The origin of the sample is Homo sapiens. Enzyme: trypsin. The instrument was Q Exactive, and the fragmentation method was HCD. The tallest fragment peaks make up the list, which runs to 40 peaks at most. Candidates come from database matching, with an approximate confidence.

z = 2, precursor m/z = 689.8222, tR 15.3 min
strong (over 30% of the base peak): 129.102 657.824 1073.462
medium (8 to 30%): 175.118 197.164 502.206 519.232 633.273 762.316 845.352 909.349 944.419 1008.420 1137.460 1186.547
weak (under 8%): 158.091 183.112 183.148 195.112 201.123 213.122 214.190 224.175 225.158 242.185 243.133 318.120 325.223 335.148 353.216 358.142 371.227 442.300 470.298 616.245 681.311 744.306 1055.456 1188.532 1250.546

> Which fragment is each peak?
175.12: y1 +R
335.15: y2 +C(+57.02)
519.23: y4 +PS
633.27: y5 +N
762.32: y6 +E
909.35: y7 +M(+15.99)
1008.42: y8 +V
1137.46: y9 +E
1250.55: y10 +I
242.19: b2 +KI
371.23: b3 +E
470.30: b4 +V
158.09: y1-17
318.12: y2-17
502.21: y4-17
616.25: y5-17
744.31: y6-18
845.35: y7-64
944.42: y8-64
1073.46: y9-64
1186.55: y10-64
224.18: b2-18
225.16: b2-17
353.22: b3-18
214.19: a2
442.30: a4
657.82: precursor-64^2
681.31: precursor-17^2
243.13: internal IE

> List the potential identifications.
KIEVM(+15.99)ENPSC(+57.02)R (near certain, 99%)